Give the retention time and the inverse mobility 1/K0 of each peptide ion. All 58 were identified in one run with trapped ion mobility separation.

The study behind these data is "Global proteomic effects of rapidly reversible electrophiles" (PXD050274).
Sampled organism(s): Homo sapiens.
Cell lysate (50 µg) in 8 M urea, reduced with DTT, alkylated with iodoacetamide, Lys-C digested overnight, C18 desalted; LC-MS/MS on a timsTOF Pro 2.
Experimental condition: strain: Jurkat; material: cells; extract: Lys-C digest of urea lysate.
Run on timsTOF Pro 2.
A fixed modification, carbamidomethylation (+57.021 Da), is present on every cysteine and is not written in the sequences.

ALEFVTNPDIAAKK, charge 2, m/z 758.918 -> 1/K0 1.012, RT 30.5 min
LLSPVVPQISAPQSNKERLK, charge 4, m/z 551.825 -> 1/K0 0.831, RT 30.6 min
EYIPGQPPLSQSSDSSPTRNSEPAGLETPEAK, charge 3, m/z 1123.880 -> 1/K0 1.054, RT 30.4 min
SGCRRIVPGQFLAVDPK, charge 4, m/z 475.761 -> 1/K0 0.764, RT 29.7 min
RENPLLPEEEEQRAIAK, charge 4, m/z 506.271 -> 1/K0 0.786, RT 25.8 min
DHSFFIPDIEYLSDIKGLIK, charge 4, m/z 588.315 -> 1/K0 0.825, RT 49.8 min
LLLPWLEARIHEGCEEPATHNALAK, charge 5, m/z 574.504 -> 1/K0 0.860, RT 38.0 min
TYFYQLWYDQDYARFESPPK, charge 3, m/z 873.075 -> 1/K0 1.018, RT 43.1 min
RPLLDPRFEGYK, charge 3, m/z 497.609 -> 1/K0 0.790, RT 27.9 min
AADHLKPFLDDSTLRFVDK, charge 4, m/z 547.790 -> 1/K0 0.833, RT 34.6 min
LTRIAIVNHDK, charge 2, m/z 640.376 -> 1/K0 0.909, RT 19.9 min
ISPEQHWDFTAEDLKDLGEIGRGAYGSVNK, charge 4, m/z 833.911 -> 1/K0 1.008, RT 39.9 min
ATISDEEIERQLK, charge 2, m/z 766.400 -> 1/K0 1.020, RT 27.7 min
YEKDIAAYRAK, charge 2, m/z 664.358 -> 1/K0 0.935, RT 18.0 min
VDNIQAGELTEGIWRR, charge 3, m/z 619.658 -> 1/K0 0.865, RT 35.1 min
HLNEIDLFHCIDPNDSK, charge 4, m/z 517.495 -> 1/K0 0.780, RT 35.5 min
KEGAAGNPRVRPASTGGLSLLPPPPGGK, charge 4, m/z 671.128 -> 1/K0 0.919, RT 27.9 min
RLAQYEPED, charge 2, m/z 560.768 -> 1/K0 0.816, RT 21.7 min
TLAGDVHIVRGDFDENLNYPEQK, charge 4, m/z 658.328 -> 1/K0 0.905, RT 32.8 min
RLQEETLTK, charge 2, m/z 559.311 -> 1/K0 0.837, RT 17.6 min
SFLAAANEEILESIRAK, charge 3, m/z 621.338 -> 1/K0 0.871, RT 42.3 min
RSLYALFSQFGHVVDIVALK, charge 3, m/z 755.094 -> 1/K0 1.027, RT 49.1 min
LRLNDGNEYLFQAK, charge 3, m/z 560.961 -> 1/K0 0.795, RT 31.9 min
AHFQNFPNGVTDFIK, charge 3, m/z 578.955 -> 1/K0 0.752, RT 36.5 min
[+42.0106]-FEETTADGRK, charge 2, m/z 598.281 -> 1/K0 0.886, RT 21.7 min
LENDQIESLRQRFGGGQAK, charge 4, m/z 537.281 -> 1/K0 0.808, RT 29.9 min
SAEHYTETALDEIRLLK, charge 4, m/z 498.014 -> 1/K0 0.790, RT 36.4 min
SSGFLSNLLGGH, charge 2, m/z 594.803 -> 1/K0 0.881, RT 43.5 min
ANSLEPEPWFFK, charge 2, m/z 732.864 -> 1/K0 0.958, RT 41.9 min
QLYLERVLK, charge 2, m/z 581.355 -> 1/K0 0.892, RT 31.6 min
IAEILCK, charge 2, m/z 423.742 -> 1/K0 0.731, RT 26.4 min
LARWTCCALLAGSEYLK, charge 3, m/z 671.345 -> 1/K0 0.910, RT 38.6 min
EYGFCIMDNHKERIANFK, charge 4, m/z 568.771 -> 1/K0 0.817, RT 30.1 min
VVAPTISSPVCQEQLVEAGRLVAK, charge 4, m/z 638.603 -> 1/K0 0.907, RT 37.6 min
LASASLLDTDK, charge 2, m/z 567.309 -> 1/K0 0.869, RT 28.0 min
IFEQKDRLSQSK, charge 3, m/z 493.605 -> 1/K0 0.760, RT 18.0 min
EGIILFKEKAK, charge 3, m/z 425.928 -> 1/K0 0.741, RT 26.1 min
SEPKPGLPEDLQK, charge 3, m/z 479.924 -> 1/K0 0.768, RT 24.2 min
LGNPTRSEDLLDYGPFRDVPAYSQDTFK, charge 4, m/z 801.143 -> 1/K0 0.968, RT 39.9 min
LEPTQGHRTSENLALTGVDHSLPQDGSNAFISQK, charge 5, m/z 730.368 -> 1/K0 0.942, RT 30.9 min
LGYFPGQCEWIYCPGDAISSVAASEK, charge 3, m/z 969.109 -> 1/K0 1.090, RT 46.1 min
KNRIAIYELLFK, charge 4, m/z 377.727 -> 1/K0 0.709, RT 38.0 min
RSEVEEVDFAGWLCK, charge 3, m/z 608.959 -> 1/K0 0.874, RT 38.9 min
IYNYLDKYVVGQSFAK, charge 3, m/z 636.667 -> 1/K0 0.882, RT 36.4 min
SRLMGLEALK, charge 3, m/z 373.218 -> 1/K0 0.717, RT 29.6 min
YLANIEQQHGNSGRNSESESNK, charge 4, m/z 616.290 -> 1/K0 0.829, RT 18.1 min
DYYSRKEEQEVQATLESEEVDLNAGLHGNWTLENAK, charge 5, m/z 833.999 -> 1/K0 0.998, RT 43.3 min
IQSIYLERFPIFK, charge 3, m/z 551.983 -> 1/K0 0.818, RT 41.3 min
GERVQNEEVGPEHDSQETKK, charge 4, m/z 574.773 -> 1/K0 0.770, RT 14.1 min
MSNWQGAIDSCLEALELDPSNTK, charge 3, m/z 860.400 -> 1/K0 1.014, RT 47.0 min
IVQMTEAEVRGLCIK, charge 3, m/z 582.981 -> 1/K0 0.858, RT 32.1 min
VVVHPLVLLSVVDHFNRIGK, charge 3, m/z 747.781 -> 1/K0 1.003, RT 43.6 min
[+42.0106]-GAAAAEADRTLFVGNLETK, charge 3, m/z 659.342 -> 1/K0 0.898, RT 38.5 min
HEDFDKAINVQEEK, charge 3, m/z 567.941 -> 1/K0 0.840, RT 22.8 min
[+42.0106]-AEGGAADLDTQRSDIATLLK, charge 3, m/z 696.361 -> 1/K0 0.925, RT 39.2 min
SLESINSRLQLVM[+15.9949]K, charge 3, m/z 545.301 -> 1/K0 0.780, RT 30.8 min
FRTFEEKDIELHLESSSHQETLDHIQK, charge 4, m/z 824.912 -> 1/K0 0.986, RT 30.2 min
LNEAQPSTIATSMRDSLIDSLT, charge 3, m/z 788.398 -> 1/K0 0.904, RT 45.7 min